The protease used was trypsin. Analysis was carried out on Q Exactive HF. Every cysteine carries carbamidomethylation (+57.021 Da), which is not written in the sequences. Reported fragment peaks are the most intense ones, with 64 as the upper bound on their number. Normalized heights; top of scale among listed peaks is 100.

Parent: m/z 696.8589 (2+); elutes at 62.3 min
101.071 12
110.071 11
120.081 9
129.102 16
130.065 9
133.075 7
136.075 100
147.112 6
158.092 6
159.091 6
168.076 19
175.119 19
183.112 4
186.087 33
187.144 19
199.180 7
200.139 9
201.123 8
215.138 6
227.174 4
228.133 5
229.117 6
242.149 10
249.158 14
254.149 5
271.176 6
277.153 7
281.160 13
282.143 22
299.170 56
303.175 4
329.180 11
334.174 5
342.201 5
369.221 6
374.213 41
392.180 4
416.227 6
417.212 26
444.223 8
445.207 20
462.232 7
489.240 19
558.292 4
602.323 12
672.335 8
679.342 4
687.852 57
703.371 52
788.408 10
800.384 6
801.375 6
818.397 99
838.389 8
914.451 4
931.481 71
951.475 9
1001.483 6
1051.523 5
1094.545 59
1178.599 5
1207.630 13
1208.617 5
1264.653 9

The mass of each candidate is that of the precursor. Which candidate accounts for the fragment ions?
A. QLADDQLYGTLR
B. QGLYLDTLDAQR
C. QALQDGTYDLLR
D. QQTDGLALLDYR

Result: B, QGLYLDTLDAQR.

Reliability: 99%
Assigned peaks: 175.119 = y1; 303.175 = y2; 374.213 = y3; 489.240 = y4; 602.323 = y5; 703.371 = y6; 818.397 = y7; 931.481 = y8; 1094.545 = y9; 1207.630 = y10; 1264.653 = y11; 186.087 = b2; 299.170 = b3; 462.232 = b4; 800.384 = y7-H2O; 801.375 = y7-NH3; 914.451 = y8-NH3; 168.076 = b2-H2O; 281.160 = b3-H2O; 282.143 = b3-NH3; 444.223 = b4-H2O; 445.207 = b4-NH3; 558.292 = b5-NH3; 672.335 = b6-H2O; 1001.483 = b9-H2O; 101.071 = a1; 158.092 = a2; 271.176 = a3; 687.852 = parent-H2O 2+; 187.144 = internal TL-CO; 201.123 = internal LD-CO; 215.138 = internal TL; 229.117 = internal LD; 249.158 = internal LY-CO; 277.153 = internal LY; 334.174 = internal GLY; 392.180 = internal YLD; 136.075 = imm Y